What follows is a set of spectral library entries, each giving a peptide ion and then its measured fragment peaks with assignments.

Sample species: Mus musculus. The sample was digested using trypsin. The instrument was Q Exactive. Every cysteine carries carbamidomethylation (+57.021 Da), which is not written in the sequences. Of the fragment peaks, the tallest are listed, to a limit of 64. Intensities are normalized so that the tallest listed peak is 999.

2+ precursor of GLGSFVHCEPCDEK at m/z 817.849
110.07 252 immonium H
120.08 239 immonium F
129.10 281 y1-H2O
130.09 67 y1-NH3
143.12 999 a2
147.11 293 y1
228.13 324 b3
258.14 327 y2-H2O
276.15 197 y2
297.16 180 b4-H2O
315.17 201 b4
373.12 143 internal PCD
444.22 267 b5-H2O
502.16 114 internal EPCD
608.21 102
648.26 460 y5
698.36 111 b7
736.31 164
937.34 194 y7
1074.39 196 y8
Match confidence: 0.99

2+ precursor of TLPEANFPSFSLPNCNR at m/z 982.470
120.08 81 immonium F
138.05 111
175.12 110 y1
186.09 79 internal AN
187.14 274 a2
199.11 173 internal PE-CO
227.10 500 internal PE
298.14 392 internal PEA
384.19 81
412.18 276 internal PEAN
514.23 69
531.25 161
559.25 217 internal PEANF
643.26 112 y5-NH3
660.29 460 y5
773.37 88 b7
860.40 171 y7
1094.50 98 y9
1174.53 86 b11-NH3
1191.56 999 b11
1338.62 96 y11
1452.66 88 y12
1523.69 78 y13
Match confidence: 0.98

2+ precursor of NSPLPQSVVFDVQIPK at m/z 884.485
115.05 59
115.09 192
129.07 38
129.10 160 y1-H2O
130.09 39 y1-NH3
147.11 116 y1
157.06 76
157.10 40
174.09 190 a2
183.15 535 internal PL-CO
198.12 166 internal PQ-CO
202.08 174 b2
211.14 282 internal PL
226.12 600 internal PQ
226.15 141 y2-H2O
228.13 75 internal VQ
244.17 999 y2
254.11 83
263.11 72
264.10 65
270.14 92
280.17 61 internal SPL-H2O
281.12 338 b3-H2O
282.11 134 b3-NH3
295.14 133 internal PQS-H2O
298.18 40 internal SPL
299.13 627 b3
313.15 276 internal PQS
343.16 97 internal DVQ
357.25 102 y3
362.17 128 internal VFD
366.21 67
367.20 63
384.22 138 a4
394.21 243 b4-H2O
395.19 105 b4-NH3
412.22 259 b4
447.09 40
461.24 71 internal VVFD
490.23 143 internal FDVQ
511.29 159 internal PQSVV
584.38 129 y5
589.30 96
603.31 68
658.36 72 internal PQSVVF
670.37 67 y12-NH3^2
678.88 195 y12^2
702.38 85
773.38 148
846.47 185 y7
872.45 112
945.53 120 y8
1000.50 107
1113.59 118
1131.63 183 y10
1356.75 232 y12
Match confidence: 0.99

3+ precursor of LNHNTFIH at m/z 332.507
103.05 13
110.07 999 immonium H
111.07 11
120.08 196 immonium F
129.10 15
130.07 10
142.12 25
146.06 15
156.08 998 y1
157.07 11
158.96 28
159.09 14
162.07 13
165.08 29
166.06 29
176.99 23
179.09 23
183.11 11
189.08 12
190.06 35
198.09 15 internal NT-H2O
207.09 57
216.10 32 internal NT
217.07 29
218.06 17
221.13 22 internal TF-CO
224.11 33 internal NH-CO
233.16 11
234.10 18
235.08 197
238.34 11
249.12 17 internal TF
251.15 32 y2-H2O
252.11 219 internal NH
262.09 15
269.16 114 y2
317.16 15
345.15 26 internal NTF-H2O
348.17 13 b3-NH3
349.12 36
363.17 29 internal NTF
365.19 13 b3
366.15 27 internal NHN
384.69 17 y6^2
389.68 12
415.13 13
415.68 18
416.23 18 y3
424.69 15
432.16 28
449.19 20
450.17 24
467.20 30 internal NHNT
482.21 12
510.21 10
517.28 13 y4
551.23 12
552.22 15
569.24 14
579.23 15
580.21 17
596.25 12
613.31 14 y5-H2O
631.32 20 y5
Match confidence: 0.99